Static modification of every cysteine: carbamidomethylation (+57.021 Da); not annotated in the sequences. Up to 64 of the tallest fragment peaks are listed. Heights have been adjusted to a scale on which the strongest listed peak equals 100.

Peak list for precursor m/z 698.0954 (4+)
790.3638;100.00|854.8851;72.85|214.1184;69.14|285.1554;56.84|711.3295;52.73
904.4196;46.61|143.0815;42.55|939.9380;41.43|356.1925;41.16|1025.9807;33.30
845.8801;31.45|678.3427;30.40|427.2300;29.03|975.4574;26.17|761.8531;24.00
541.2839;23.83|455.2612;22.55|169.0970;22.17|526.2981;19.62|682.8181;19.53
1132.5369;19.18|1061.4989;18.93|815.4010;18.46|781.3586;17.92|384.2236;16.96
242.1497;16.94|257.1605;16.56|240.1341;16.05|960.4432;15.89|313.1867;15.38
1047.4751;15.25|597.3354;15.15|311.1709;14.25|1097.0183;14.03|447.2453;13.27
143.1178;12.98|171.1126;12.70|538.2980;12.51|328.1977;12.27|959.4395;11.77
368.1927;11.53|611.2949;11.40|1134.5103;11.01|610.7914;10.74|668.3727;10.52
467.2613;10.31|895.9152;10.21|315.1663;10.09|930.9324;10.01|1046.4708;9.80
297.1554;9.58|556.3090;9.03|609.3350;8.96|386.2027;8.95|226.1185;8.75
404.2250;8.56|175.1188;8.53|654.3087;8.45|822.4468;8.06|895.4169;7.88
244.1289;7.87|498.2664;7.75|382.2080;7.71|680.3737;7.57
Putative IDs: {"AAAAAAVAAATAAVEGTGGSGGGPHHHHQTR": "99%"}
Modifications: none; Chemical formula: C115H181N43O39; Calculated monoisotopic mass: 2788.3502 Da; Precursor error: +0.8 ppm; Intensity explained: 80%; Backbone bonds with an ion: 24 of 30; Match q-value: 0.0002; Order taken from the database: G21-H25, Q29-T30
Assignments:
m/z 143.0815: b2+
m/z 143.1178: int(AV-CO)
m/z 171.1126: int(AV)
m/z 175.1188: y1+
m/z 214.1184: b3+
m/z 226.1185: int(AAT-H2O)
m/z 242.1497: int(AAV)
m/z 244.1289: int(AAT)
m/z 257.1605: a4+
m/z 285.1554: b4+
m/z 313.1867: int(AAAV)
m/z 315.1663: int(AAAT)
m/z 328.1977: a5+
m/z 356.1925: b5+
m/z 404.2250: y3+
m/z 427.2300: b6+
m/z 526.2981: b7+
m/z 541.2839: y4+
m/z 597.3354: b8+
m/z 610.7914: y11++
m/z 611.2949: y11++ 13C
m/z 654.3087: y12++
m/z 668.3727: b9+
m/z 678.3427: y5+
m/z 682.8181: y13++
m/z 711.3295: y14++
m/z 761.8531: y15++
m/z 781.3586: y16-H2O++
m/z 790.3638: y16++
m/z 815.4010: y6+
m/z 822.4468: b11-H2O+
m/z 845.8801: y17-H2O++
m/z 854.8851: y17++
m/z 895.4169: y18-H2O++
m/z 895.9152: y18-H2O++ 13C
m/z 904.4196: y18++
m/z 930.9324: y19-H2O++
m/z 939.9380: y19++
m/z 975.4574: y20++
m/z 1025.9807: y21++
m/z 1061.4989: y22++
m/z 1097.0183: y23++
m/z 1132.5369: y24++

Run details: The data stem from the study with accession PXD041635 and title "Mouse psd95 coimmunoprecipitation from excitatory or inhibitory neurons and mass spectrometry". The sample is from Mus musculus. Proteins were proteolysed with trypsin. Instrument: LTQ (fragmentation by HCD).